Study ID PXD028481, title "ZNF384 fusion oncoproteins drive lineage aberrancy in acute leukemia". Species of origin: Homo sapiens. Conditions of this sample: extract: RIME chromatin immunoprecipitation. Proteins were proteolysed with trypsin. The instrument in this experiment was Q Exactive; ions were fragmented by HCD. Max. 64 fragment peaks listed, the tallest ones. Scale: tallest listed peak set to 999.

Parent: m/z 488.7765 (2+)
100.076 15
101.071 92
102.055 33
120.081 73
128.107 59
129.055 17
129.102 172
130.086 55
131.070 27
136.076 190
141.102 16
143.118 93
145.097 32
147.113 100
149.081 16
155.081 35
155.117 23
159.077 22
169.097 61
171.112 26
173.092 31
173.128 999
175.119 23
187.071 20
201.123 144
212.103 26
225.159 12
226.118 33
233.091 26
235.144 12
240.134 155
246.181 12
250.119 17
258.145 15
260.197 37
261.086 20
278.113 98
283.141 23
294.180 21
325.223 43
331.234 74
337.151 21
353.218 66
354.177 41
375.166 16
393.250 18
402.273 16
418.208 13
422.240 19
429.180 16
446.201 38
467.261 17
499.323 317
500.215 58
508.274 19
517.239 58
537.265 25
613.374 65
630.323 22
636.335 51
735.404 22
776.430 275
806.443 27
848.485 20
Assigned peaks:
  147.113 y_1
  260.197 y_2
  331.234 y_3
  402.273 y_4
  499.323 y_5
  776.430 y_7
  201.123 b_2
  129.102 y_1-H2O
  130.086 y_1-NH3
  173.128 a_2
  141.102 int(PA-CO)
  169.097 int(PA)
  212.103 int(NP)
  240.134 int(PAA)
  250.119 int(YN-CO)
  278.113 int(YN)
  283.141 int(NPA)
  353.218 int(PAAL)
  354.177 int(NPAA)
  375.166 int(YNP)
  446.201 int(YNPA)
  136.076 immonium Y
Putative peptide: TVYNPAALK
Match probability: 0.99
Other candidates: none found
PTMs: none
Monoisotopic mass: 975.5389 Da
Share of listed intensity explained: 69%
Backbone bonds with an ion: 6 of 8
Organism: Homo sapiens
Stretches of unproven order: T1-V2, Y3-N4